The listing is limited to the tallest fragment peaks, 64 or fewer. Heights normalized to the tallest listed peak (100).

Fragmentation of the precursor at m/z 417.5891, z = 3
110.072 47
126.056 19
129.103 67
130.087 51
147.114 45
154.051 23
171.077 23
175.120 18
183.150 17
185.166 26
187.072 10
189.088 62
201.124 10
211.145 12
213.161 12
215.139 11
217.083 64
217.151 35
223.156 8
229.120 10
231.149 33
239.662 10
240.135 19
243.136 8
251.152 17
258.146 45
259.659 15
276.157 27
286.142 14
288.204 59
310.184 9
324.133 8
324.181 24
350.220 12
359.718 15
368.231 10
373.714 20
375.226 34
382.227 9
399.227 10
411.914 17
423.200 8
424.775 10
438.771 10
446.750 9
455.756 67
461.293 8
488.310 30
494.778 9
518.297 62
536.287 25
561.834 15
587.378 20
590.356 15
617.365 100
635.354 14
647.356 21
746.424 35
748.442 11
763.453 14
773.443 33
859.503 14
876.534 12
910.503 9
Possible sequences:
1. KVLHGEVIVEK [very high]
Molecular formula: C57H99N15O16 | Precursor error: +4.8 ppm | Matched intensity: 58% | From protein: Very-long-chain (3R)-3-hydroxyacyl-CoA dehydratase 1 (HACD1, B0YJ81) | Taxon: Homo sapiens | Measured neutral mass: 1249.745 Da | Residues whose order the peaks leave open: V2-L3, G5-E6
Peaks accounted for: {"147.114": "y1 +K", "276.157": "y2 +E", "375.226": "y3 +V", "488.310": "y4 +I", "587.378": "y5 +V", "773.443": "y7 +GE", "910.503": "y8 +H", "455.756": "y8^2+", "561.834": "y10^2+ +VL", "239.662": "b4^2+", "763.453": "b7 +GEV", "382.227": "b7^2+", "876.534": "b8 +I", "438.771": "b8^2+", "129.103": "y1-H2O", "130.087": "y1-NH3", "258.146": "y2-H2O", "446.750": "y8-H2O^2+", "211.145": "b2-NH3", "461.293": "b4-NH3", "231.149": "b4-NH3^2+", "259.659": "b5-NH3^2+", "647.356": "b6-NH3", "324.181": "b6-NH3^2+", "746.424": "b7-NH3", "373.714": "b7-NH3^2+", "859.503": "b8-NH3", "411.914": "precursor-NH3^3+", "185.166": "int. VL-CO", "187.072": "int. GE", "201.124": "int. EV-CO", "213.161": "int. VL", "223.156": "int. LH-CO", "229.120": "int. EV", "251.152": "int. LH", "286.142": "int. GEV", "324.133": "int. HGE", "350.220": "int. VLH", "399.227": "int. GEVI", "423.200": "int. HGEV", "110.072": "H immonium"}

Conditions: Species: Homo sapiens. The protein sample was treated with trypsin for digestion. Dissociation method: HCD.